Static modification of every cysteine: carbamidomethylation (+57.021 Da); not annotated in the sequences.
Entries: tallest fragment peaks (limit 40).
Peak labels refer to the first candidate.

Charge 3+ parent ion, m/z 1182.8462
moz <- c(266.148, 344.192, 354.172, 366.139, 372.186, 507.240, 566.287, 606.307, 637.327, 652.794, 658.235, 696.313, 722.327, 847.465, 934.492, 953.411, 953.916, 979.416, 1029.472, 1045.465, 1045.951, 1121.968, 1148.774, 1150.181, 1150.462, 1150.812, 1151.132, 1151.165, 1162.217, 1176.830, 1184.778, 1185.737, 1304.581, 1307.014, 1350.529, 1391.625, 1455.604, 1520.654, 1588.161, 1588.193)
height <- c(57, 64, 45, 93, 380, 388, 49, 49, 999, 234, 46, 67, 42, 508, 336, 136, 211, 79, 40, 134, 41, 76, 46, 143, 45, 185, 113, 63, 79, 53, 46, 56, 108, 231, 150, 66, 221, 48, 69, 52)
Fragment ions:
266.148 → PPA internal
344.192 → a4
354.172 → b4-H2O
372.186 → b4
507.240 → y5
566.287 → b6
606.307 → y6
637.327 → b7
652.794 → y12 2+
696.313 → y13 2+
847.465 → b9
934.492 → b10
953.411 → y19 2+
953.916 → y19 2+ isotope
979.416 → y9
1045.465 → y21 2+
1150.181 → parent-H3PO4 3+
1176.830 → parent-H2O 3+
1304.581 → y12
1307.014 → y26 2+
1350.529 → y27 2+
1391.625 → y13
1455.604 → y29 2+
1588.193 → y32 2+
Possible identities: {"ATAQPPAPLSPDSGS[Phospho]PSPDSGSASPVEEEDVGSSEK": "60%", "ATAQPPAPLSPDS[Phospho]GSPSPDSGSASPVEEEDVGSSEK": "20%", "ATAQPPAPLSPDSGSPS[Phospho]PDSGSASPVEEEDVGSSEK": "10%"}
Localization is not certain.
Protein: Tripartite motif-containing protein 16 (TRIM16, O95361); Organism: Homo sapiens

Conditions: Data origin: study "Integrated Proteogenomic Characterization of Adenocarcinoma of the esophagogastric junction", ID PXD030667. Sample organism: Homo sapiens. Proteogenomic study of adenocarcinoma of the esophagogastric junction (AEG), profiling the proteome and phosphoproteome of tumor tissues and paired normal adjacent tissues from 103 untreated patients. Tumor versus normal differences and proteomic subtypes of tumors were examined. enzyme=trypsin. Instrument for these spectra: autoflex.